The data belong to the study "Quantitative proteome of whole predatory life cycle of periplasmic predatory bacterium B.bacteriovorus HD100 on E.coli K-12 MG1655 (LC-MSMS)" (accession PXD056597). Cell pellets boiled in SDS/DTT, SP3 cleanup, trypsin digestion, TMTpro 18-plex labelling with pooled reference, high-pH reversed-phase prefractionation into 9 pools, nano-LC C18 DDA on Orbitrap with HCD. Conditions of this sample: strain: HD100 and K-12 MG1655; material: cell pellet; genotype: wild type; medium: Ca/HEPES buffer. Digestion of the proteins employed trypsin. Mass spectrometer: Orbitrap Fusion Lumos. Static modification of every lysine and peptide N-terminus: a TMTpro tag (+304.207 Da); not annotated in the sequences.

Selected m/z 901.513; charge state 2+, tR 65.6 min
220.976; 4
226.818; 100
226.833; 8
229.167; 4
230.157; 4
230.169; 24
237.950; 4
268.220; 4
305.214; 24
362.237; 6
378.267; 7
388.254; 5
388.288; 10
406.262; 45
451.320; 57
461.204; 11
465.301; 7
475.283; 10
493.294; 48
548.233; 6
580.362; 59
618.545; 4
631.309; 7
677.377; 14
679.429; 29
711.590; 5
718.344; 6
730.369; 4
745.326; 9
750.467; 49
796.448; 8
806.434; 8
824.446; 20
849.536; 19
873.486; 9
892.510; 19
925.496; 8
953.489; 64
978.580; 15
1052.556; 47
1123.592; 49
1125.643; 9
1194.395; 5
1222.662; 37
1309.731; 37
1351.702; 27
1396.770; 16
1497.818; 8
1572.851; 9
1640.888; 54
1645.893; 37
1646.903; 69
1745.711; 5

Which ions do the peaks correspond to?
451.320: y(1) +K
580.362: y(2) +E
679.429: y(3) +V
750.467: y(4) +A
849.536: y(5) +V
978.580: y(6) +E
1125.643: y(7) +F
1309.731: y(9) +PS
1396.770: y(10) +S
406.262: b(1) +T
493.294: b(2) +S
677.377: b(4) +PS
824.446: b(5) +F
953.489: b(6) +E
1052.556: b(7) +V
1123.592: b(8) +A
1222.662: b(9) +V
1351.702: b(10) +E
475.283: b(2)-H2O
806.434: b(5)-H2O
378.267: a(1)
465.301: a(2)
796.448: a(5)
925.496: a(6)
892.510: prec-H2O++
461.204: int(PSFE)
631.309: int(PSFEVA)
305.214: intact tag

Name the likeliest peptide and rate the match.
1. TSPSFEVAVEK 0.99